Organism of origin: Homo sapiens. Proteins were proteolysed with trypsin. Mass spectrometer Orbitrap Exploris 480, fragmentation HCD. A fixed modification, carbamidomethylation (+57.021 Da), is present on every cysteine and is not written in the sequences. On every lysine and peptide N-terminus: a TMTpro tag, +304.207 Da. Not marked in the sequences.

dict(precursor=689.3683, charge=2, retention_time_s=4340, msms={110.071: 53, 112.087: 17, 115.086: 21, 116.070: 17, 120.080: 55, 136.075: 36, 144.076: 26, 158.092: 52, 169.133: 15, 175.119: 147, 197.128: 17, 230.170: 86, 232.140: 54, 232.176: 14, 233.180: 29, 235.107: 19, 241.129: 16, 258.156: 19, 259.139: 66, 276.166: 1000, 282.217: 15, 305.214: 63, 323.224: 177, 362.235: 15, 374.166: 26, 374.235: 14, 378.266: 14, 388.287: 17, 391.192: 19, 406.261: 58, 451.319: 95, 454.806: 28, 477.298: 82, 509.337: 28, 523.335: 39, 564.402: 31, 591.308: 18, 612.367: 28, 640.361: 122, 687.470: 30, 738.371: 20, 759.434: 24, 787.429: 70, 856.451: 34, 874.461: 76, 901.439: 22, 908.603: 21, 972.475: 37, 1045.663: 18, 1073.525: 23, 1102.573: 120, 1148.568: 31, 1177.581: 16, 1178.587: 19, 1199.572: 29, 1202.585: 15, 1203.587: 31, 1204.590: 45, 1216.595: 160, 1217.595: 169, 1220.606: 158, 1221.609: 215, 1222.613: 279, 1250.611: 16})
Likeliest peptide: TAYFSLDTR [firm]
Mods: only the fixed ones
Error: -2.9 ppm
Explained intensity: 52%
Source protein: Cadherin-1 (CDH1, P12830)
Taxon: Homo sapiens
Stretches of unproven order: none
Fragment annotation: y2 (276.166), y1 (175.119), b3 (640.361), b7 (1102.573), b2 (477.298), b5 (874.461), b4 (787.429), y2-NH3 (259.139), whole tag (305.214), b1 (406.261), F immonium (120.080), y1-NH3 (158.092), y8 (972.475), Y immonium (136.075), b5-H2O (856.451), a3 (612.367), y3-NH3 (374.166), a4 (759.434), y7 (901.439), y6 (738.371), y3 (391.192), y2-H2O (258.156), int AY (235.107), y5 (591.308), R-NH3 immonium (112.087), a1 (378.266)